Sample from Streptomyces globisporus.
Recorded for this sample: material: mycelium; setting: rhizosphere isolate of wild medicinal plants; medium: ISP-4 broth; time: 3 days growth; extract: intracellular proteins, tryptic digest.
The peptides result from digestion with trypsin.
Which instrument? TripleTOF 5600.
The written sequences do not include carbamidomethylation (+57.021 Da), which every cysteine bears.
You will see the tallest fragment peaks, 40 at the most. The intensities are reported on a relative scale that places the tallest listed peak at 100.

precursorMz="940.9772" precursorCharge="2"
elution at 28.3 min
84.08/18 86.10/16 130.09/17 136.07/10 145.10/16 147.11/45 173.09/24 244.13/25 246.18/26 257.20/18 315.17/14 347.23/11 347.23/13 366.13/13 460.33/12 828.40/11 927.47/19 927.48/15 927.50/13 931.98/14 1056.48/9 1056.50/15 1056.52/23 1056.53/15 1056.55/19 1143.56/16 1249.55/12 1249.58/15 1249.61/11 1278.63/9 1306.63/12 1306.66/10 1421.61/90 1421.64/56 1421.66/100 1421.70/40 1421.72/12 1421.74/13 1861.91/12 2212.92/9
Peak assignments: 147.11 is y1 +K, 246.18 is y2 +V, 347.23 is y3 +T, 173.09 is b2 +TA, 244.13 is b3 +A, 315.17 is b4 +A, 927.48 is b9, 1056.53 is b10 +E, 1143.56 is b11 +S, 1306.63 is b12 +Y, 1421.66 is b13 +D, 130.09 is y1-NH3, 145.10 is a2, 1278.63 is a12, 931.98 is parent-H2O++, 84.08 is imm K-NH3, 86.10 is imm L/I, 136.07 is imm Y
Suggested sequence: TAAAVEREVESYDLTVK
Reliability: 99%
Mods: none | Calculated mass: 1879.9527 Da | Error: -6.8 ppm | Share of listed intensity explained: 47% | Cleavages seen: 11 of 16 | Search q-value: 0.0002 | Protein: Peptidase S8 and S53, subtilisin, kexin, sedolisin (SGL43_05262, A0ABM9H3L1) | Location: 614-630